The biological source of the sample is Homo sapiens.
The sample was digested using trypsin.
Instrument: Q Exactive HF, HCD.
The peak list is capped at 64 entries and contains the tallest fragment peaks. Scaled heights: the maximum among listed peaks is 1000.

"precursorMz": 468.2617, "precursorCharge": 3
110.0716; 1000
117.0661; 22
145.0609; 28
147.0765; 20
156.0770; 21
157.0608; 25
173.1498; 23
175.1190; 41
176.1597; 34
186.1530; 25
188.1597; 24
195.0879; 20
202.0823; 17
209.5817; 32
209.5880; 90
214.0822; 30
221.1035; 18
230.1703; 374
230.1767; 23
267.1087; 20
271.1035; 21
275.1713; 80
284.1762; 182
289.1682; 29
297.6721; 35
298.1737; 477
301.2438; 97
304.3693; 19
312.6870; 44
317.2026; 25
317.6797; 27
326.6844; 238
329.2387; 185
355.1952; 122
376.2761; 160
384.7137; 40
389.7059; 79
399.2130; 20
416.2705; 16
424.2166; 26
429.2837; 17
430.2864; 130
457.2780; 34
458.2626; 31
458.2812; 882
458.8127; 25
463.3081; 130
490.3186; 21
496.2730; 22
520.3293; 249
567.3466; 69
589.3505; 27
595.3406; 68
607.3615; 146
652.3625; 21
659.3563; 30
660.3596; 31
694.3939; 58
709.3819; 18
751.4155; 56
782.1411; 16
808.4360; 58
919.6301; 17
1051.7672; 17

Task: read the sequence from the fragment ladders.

Precursor record: m/z 468.2617 | charge 3+ | neutral mass 1401.763 Da.

y ladder as read from the C-terminus, with water plus a proton (19.018) as the base:
y1 376.2761: +357.2583 = K(+229.16)
y2 463.3081: +87.0320 = S
y3 520.3293: +57.0212 = G
y4 607.3615: +87.0322 = S
y5 694.3939: +87.0324 = S
y6 751.4155: +57.0216 = G
y7 808.4360: +57.0205 = G
From the last y ion to the intact peptide (MH+): 594.33 = an unassigned stretch

From a start of one proton (1.007), the b ions read from the N-terminal end:
b1 329.2387: +328.2314 = V with the terminal +229.16
b2 458.2812: +129.0425 = E
b3 595.3406: +137.0594 = H
b4 652.3625: +57.0219 = G
b5 709.3819: +57.0194 = G

Match: (+229.16)-VEHGGSSGSK(+229.16), calculated mass 1401.762 Da.

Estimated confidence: high
Peak annotations: 110.07 is immonium H, 117.07 is int GS-28, 145.06 is int GS, 195.09 is int HG, 202.08 is int GGS, 230.17 is whole tag, 267.11 is int EH, 289.17 is b3-18^2, 298.17 is b3^2, 301.24 is a1, 317.68 is b4-18^2, 326.68 is b4^2, 329.24 is b1, 355.20 is b5^2, 376.28 is y1, 389.71 is b6-18^2, 430.29 is a2, 458.28 is b2, 463.31 is y2, 520.33 is y3, 567.35 is a3, 589.35 is y4-18, 595.34 is b3, 607.36 is y4, 652.36 is b4, 694.39 is y5, 709.38 is b5, 751.42 is y6, 808.44 is y7